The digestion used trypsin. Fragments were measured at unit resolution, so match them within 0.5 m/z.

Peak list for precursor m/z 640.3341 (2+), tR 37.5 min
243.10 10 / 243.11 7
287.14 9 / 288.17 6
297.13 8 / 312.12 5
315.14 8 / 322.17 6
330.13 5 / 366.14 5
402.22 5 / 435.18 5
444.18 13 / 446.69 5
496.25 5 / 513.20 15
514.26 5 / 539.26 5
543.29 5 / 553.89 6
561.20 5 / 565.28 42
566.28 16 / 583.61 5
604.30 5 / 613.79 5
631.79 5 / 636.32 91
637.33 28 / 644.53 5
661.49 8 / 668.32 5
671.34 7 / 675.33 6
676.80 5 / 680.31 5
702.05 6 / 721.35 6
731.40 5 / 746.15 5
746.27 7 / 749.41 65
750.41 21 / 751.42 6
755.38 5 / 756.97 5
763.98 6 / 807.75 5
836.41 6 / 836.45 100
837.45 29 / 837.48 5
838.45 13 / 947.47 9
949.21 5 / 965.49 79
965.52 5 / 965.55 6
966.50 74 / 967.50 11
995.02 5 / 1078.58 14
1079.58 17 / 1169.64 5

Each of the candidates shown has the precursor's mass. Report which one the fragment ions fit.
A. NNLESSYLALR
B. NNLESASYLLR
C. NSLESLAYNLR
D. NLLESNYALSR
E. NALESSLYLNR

C, that is, NSLESLAYNLR. The matched b and y ions number 2 for A, 2 for B, 12 for C, 3 for D and 3 for E.

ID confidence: almost certain, 99%
Peak identities: a3+ at 287.14 | y2+ at 288.17 | b3-H2O+ at 297.13 | b3+ at 315.14 | y3+ at 402.22 | b4+ at 444.18 | b5-H2O+ at 513.20 | y4+ at 565.28 | y4+ iso1 at 566.28 | y5+ at 636.32 | y5+ iso1 at 637.33 | y6-H2O+ at 731.40 | y6+ at 749.41 | y6+ iso1 at 750.41 | y7+ at 836.45 | y7+ iso1 at 837.45 | y8-H2O+ at 947.47 | y8+ at 965.49 | y9+ at 1078.58